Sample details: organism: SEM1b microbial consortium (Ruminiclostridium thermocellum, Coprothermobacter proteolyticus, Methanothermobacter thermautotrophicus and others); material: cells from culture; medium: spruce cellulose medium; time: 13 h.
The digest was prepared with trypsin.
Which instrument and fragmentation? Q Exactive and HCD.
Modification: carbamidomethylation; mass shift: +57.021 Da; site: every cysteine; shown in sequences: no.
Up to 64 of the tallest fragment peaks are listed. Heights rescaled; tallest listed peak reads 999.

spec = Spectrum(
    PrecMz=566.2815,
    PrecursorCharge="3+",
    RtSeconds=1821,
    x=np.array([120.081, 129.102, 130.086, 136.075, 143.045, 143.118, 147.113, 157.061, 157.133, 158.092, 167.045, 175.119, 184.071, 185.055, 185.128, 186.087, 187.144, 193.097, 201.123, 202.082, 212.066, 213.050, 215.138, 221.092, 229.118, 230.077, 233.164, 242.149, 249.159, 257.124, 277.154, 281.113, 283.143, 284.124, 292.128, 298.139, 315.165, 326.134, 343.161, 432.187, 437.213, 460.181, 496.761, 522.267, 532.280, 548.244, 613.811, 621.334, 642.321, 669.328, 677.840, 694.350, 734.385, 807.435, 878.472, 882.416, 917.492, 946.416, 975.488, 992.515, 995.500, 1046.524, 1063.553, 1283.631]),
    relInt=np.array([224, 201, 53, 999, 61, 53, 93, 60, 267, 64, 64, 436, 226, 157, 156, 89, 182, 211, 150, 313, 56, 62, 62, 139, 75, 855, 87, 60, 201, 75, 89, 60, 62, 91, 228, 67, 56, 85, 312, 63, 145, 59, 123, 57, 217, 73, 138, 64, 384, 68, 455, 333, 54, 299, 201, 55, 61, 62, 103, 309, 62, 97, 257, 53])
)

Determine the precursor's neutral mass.
Subtract 1.00728 from the m/z and multiply the result by 3: 1695.823 Da.

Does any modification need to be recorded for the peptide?
Nope.

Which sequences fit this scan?
NDIAGYANALKEFDR
Match probability: 0.99

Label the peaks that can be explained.
F immonium = 120.081; Y immonium = 136.075; int(IA-CO) = 157.133; y1-NH3 = 158.092; y1 = 175.119; int(IA) = 185.128; int(AN) = 186.087; int(GY-CO) = 193.097; int(DI-CO) = 201.123; a2 = 202.082; b2-H2O = 212.066; b2-NH3 = 213.050; int(GY) = 221.092; int(DI) = 229.118; b2 = 230.077; int(IAG) = 242.149; int(ANA) = 257.124; int(AGY) = 292.128; a3 = 315.165; b3-NH3 = 326.134; b3 = 343.161; y3 = 437.213; y8^2 = 496.761; y9^2 = 532.280; y4-H2O = 548.244; y10^2 = 613.811; y11^2 = 642.321; y12-NH3^2 = 669.328; y12^2 = 677.840; y5 = 694.350; y13^2 = 734.385; y6 = 807.435; y7 = 878.472; y8-NH3 = 975.488; y8 = 992.515; y9-NH3 = 1046.524; y9 = 1063.553; y11 = 1283.631

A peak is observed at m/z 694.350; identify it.
m/z 694.350 is assigned as y5, that is, the last 5 residues (KEFDR), charge 1+.